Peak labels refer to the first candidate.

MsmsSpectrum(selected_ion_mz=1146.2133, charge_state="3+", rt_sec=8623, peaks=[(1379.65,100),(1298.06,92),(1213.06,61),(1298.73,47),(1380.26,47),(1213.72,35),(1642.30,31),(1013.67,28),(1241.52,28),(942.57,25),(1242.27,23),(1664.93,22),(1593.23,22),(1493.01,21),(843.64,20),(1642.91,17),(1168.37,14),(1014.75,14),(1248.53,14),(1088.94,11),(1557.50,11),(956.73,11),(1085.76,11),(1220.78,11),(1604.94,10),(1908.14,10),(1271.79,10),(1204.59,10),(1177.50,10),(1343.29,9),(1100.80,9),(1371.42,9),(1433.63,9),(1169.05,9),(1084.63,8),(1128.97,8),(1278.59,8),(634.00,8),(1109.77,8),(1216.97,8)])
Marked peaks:
843.64  y7
956.73  y8
1013.67  y9
1084.63  y10
1642.91  y16
1248.53  y24 2+
942.57  b10
1220.78  b12
1908.14  b19
1177.50  b24 2+
1241.52  b26 2+
1298.06  b27 2+
1168.37  b24-H2O 2+
1014.75  y9 iso1
Assignment: AEASDVANAIYDGTDAVMLSGETAAGLYPEEAVK(+8)
Assignment confidence: tentative, 60%

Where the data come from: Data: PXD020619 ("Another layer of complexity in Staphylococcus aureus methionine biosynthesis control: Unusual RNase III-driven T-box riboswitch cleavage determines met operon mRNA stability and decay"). The specimen is from Staphylococcus aureus subsp. aureus str. Newman. Digestion: trypsin. Fragment ions were generated by CID. The fragment scans are low resolution (about ±0.5 m/z).